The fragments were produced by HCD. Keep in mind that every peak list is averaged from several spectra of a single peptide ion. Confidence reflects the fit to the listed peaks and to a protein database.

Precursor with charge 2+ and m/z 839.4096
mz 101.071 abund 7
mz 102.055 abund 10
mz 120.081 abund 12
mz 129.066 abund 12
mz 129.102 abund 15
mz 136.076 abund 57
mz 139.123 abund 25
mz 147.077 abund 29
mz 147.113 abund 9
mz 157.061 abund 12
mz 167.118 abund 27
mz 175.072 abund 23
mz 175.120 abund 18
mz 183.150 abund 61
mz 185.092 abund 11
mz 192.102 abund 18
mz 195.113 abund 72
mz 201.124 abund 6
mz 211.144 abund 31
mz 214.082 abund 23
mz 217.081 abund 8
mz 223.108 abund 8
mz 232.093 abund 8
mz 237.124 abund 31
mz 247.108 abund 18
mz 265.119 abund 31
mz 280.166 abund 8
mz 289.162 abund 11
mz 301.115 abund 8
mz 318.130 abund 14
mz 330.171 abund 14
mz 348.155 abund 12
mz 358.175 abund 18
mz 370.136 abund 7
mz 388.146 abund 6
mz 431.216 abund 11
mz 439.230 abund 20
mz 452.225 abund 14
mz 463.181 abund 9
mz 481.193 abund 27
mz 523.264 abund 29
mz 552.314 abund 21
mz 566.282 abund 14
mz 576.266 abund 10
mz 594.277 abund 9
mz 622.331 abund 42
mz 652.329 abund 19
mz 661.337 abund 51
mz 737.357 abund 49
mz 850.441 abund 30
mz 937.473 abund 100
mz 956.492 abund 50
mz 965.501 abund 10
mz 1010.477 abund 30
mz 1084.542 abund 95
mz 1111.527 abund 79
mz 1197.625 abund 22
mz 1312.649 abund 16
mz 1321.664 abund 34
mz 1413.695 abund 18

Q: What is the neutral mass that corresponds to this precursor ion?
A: The value is 1676.805 Da, the product of (m/z − 1.00728) and 2.

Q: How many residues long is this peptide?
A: 14 amino acid residues.

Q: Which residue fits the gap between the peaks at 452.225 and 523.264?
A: Peak-to-peak difference 71.039; matches alanine (A), residue mass 71.037.

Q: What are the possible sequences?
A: YTTDLFSLDVAYNR
P(correct): 99%
Other possibilities: none in contention

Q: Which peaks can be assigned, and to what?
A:
175.120,y1
289.162,y2
452.225,y3
523.264,y4
622.331,y5
737.357,y6
850.441,y7
937.473,y8
1084.542,y9
1197.625,y10
1312.649,y11
1413.695,y12
265.119,b2
481.193,b4
594.277,b5
247.108,b2-H2O
348.155,b3-H2O
463.181,b4-H2O
576.266,b5-H2O
237.124,a2
566.282,a5
201.124,SL internal
217.081,TD internal
318.130,TTD internal
330.171,TDL internal
431.216,TTDL internal
120.081,imm(F)
136.076,imm(Y)

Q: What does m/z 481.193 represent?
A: That peak, m/z 481.193, is b4: the first 4 residues (YTTD), charge 1+.